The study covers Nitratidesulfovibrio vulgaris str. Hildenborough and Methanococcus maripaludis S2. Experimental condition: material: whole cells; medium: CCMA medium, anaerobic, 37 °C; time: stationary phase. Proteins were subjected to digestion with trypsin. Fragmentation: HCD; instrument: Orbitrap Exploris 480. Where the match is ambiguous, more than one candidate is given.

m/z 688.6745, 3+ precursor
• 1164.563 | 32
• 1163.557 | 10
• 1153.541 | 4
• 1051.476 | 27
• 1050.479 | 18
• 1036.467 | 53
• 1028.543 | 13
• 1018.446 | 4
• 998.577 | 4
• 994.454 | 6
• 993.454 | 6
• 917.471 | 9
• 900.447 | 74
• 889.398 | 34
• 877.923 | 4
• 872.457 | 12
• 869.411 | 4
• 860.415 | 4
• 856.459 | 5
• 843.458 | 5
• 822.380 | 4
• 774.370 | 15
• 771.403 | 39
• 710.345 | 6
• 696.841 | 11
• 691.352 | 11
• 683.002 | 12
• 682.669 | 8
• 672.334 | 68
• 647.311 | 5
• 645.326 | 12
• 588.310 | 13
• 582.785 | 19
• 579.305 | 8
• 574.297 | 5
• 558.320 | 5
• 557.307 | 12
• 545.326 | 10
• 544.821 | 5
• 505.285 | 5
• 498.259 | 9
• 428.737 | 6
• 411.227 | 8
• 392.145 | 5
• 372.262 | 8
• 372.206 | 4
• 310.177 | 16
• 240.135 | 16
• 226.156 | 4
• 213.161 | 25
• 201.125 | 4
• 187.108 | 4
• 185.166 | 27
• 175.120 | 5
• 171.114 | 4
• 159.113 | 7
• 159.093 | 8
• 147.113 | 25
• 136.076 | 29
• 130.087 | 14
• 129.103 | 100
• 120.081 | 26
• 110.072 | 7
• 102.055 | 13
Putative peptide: SVRVDDVEKFDEFSTYK (confident)
Elemental formula: C92H138N22O32; Monoisotopic mass: 2062.9848 Da; Explained intensity: 73%; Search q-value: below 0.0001; Source protein: 2,3-bisphosphoglycerate-independent phosphoglycerate mutase (apgM, Q6LXB3); Position in protein: 363-379; Species: Methanococcus maripaludis; Observed mass: 2063.002 Da; Order not fixed by the main ion series: S1-V2, R3-D5
Fragment ions: 102.06 Imm-E, 120.08 Imm-F, 129.10 y1-H2O, 130.09 y1-NH3, 136.08 Imm-Y, 147.11 y1, 159.11 a2, 187.11 b2, 310.18 y2, 392.15 int FDE, 411.23 y3, 498.26 y4, 557.31 b5, 579.31 b10-H2O++, 582.79 y9++, 588.31 b10++, 645.33 y5, 647.31 y10++, 672.33 b6, 682.67 prec-H2O+++, 683.00 prec-NH3+++, 696.84 y11++, 710.35 b12++, 771.40 b7, 774.37 y6, 869.41 b15-NH3++, 872.46 a8, 877.92 b15++, 889.40 y7, 900.45 b8, 1028.54 b9, 1036.47 y8, 1164.56 y9
Further peaks fit a co-eluting peptide: VLLGGNMGEGAVMK, charge 2, m/z 688.36; its peaks: 213.16 b2, 505.29 y5, 691.35 y7, 993.45 y10, 1050.48 y11, 1163.56 y12